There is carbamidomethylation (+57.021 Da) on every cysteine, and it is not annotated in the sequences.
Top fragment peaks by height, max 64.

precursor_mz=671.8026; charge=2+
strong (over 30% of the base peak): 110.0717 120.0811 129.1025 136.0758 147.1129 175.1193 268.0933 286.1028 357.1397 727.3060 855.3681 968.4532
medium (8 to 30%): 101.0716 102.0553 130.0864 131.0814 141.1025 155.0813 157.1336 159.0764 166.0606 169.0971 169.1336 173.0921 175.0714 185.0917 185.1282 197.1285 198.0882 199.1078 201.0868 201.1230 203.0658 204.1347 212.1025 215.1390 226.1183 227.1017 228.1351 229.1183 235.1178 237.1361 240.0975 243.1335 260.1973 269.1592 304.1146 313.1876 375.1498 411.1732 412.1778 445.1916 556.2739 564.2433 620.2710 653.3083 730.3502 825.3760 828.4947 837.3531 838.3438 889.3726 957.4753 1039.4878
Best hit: unassigned
Measured neutral mass: 1341.591 Da

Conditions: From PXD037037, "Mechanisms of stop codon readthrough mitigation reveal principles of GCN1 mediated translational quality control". Species listed for the study: Caenorhabditis elegans and Homo sapiens. Proteolysis was carried out with trypsin. The instrument was Q Exactive HF, and the fragmentation method was HCD.